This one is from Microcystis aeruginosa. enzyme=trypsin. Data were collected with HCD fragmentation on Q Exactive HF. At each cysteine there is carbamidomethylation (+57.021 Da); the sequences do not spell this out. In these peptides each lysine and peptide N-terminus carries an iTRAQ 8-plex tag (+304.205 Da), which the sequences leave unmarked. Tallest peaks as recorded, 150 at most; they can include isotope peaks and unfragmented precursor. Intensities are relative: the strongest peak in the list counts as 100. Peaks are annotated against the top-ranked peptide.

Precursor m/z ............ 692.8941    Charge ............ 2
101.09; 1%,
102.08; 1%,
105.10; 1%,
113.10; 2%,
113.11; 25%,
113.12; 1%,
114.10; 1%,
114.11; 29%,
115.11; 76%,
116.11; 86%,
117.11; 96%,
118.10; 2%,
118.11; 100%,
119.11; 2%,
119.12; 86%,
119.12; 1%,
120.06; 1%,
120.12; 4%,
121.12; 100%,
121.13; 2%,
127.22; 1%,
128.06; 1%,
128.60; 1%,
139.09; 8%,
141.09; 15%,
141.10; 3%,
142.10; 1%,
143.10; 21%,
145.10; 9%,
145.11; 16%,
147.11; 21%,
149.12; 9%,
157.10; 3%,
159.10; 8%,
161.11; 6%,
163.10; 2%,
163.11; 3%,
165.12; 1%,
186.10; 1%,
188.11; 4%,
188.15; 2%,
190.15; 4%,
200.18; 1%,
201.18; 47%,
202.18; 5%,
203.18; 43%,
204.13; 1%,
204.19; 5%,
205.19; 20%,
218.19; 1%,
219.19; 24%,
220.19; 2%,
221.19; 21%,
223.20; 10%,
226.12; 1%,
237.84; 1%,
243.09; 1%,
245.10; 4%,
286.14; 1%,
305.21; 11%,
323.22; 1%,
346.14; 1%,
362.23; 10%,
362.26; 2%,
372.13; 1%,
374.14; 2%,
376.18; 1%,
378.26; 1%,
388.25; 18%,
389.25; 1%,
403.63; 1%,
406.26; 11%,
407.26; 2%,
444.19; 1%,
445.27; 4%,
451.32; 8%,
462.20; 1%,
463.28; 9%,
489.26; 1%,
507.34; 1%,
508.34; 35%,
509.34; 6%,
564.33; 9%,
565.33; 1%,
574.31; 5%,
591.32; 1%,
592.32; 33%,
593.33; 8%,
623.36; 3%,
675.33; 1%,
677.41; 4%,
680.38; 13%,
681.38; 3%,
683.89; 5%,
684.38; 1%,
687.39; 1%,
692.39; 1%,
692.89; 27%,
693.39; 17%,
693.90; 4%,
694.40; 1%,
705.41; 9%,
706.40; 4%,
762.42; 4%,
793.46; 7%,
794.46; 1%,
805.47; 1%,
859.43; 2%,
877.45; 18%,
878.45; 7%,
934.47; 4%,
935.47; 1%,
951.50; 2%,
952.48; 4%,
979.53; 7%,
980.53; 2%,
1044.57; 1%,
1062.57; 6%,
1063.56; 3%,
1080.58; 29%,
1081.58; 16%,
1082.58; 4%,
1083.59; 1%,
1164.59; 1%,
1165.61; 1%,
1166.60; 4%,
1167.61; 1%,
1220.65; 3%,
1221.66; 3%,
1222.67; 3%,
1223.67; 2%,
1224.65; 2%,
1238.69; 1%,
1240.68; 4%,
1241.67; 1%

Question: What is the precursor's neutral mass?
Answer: The m/z less the proton mass (1.00728), all multiplied by 2, is 1383.774 Da.

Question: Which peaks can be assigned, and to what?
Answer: {"451.32": "y1 +K", "508.34": "y2 +G", "623.36": "y3 +D", "680.38": "y4 +G", "793.46": "y5 +I", "979.53": "y7 +GE", "406.26": "b1 +T", "463.28": "b2 +G", "592.32": "b3 +E", "705.41": "b4 +I", "762.42": "b5 +G", "877.45": "b6 +D", "934.47": "b7 +G", "445.27": "b2-H2O", "574.31": "b3-H2O", "687.39": "b4-H2O", "859.43": "b6-H2O", "378.26": "a1", "564.33": "a3", "677.41": "a4", "683.89": "p-H2O(2+)", "692.89": "p(2+)", "286.14": "int IGD", "305.21": "tag ion", "113.11": "tag reporter", "113.12": "tag reporter", "114.10": "tag reporter", "114.11": "tag reporter", "115.11": "tag reporter", "116.11": "tag reporter", "117.11": "tag reporter", "118.10": "tag reporter", "118.11": "tag reporter", "119.11": "tag reporter", "119.12": "tag reporter", "120.12": "tag reporter", "121.12": "tag reporter", "407.26": "b1 isotope", "509.34": "y2 isotope", "565.33": "a3 isotope", "593.33": "b3 isotope", "681.38": "y4 isotope", "693.39": "p(2+) isotope", "693.90": "p(2+) 2nd isotope", "694.40": "p(2+) 3rd isotope", "794.46": "y5 isotope", "878.45": "b6 isotope", "935.47": "b7 isotope", "980.53": "y7 isotope"}

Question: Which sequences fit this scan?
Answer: TGEIGDGK (confidence 99%)

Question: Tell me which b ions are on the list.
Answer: b1, b2, b3, b4, b5, b6 and b7.